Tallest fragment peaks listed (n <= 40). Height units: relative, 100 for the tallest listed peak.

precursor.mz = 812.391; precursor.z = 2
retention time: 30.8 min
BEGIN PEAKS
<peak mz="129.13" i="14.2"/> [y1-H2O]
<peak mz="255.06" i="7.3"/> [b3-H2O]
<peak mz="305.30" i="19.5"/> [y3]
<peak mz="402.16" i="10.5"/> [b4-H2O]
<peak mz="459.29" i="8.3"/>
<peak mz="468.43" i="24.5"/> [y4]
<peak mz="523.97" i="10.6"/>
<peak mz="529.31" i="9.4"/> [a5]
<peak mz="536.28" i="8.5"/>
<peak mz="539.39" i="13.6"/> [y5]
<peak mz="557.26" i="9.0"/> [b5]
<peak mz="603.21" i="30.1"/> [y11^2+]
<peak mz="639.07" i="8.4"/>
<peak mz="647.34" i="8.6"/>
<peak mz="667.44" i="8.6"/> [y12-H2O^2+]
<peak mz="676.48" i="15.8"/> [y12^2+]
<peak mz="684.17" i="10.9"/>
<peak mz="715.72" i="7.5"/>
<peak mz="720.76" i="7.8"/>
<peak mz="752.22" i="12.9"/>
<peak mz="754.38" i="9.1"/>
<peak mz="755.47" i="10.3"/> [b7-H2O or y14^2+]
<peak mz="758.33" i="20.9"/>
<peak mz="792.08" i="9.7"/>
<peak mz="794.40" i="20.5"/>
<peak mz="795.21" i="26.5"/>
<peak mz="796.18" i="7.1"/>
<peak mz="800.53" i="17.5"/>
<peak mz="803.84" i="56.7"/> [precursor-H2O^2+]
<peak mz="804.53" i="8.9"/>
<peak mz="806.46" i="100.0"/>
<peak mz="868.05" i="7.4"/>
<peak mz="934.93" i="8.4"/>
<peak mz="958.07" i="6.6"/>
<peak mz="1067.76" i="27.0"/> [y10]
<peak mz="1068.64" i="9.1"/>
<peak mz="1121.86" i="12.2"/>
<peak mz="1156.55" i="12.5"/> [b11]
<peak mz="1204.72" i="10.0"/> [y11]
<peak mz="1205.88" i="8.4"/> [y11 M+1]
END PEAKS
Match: NGTFHSEQAIAYGTK [very high, 99%]
Modified residues: none; Formula: C71H106N20O24; Theoretical neutral mass: 1622.7689 Da; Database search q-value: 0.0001; Protein match: Succinate--CoA ligase [ADP-forming] subunit alpha (sucD, A0AAX3WME1); Position in protein: 20-34; Species: Methylorubrum extorquens

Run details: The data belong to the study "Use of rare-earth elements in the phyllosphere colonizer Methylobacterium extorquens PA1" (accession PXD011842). The sample derives from Methylorubrum extorquens PA1. Experimental condition: strain: PA1; material: bacterial cells. The peptides result from digestion with trypsin. The instrument in this experiment was Orbitrap Fusion; ions were fragmented by HCD. The fragment scans are low resolution (about ±0.5 m/z).